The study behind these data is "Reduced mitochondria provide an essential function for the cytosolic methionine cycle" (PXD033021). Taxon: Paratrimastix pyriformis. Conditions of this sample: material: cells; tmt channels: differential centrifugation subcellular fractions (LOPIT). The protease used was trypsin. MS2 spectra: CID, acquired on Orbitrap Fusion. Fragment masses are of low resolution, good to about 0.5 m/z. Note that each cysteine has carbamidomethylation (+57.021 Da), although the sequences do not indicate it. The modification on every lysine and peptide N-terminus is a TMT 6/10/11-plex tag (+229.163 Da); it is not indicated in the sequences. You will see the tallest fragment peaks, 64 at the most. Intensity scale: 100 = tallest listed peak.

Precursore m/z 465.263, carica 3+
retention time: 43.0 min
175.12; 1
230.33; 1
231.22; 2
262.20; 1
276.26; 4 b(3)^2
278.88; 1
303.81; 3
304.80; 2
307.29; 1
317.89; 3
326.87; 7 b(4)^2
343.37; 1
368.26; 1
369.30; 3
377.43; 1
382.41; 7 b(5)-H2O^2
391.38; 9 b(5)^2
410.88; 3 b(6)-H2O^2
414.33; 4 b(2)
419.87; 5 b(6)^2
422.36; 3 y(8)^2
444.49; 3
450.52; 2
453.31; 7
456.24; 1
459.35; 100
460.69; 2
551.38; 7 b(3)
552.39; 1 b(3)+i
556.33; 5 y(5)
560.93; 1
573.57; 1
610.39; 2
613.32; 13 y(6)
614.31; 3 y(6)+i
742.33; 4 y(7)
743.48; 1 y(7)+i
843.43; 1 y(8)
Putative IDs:
1) IAHTEGPANVR: confident, 99%
Molecular formula: C57[13C]4H101N18[15N]O18
Monoisotopic mass: 1392.7677 Da
Explained intensity: 35%
Bond coverage: 5 of 10
Protein's organism: Paratrimastix pyriformis
Residues whose order the peaks leave open: I1-A2, P7-R11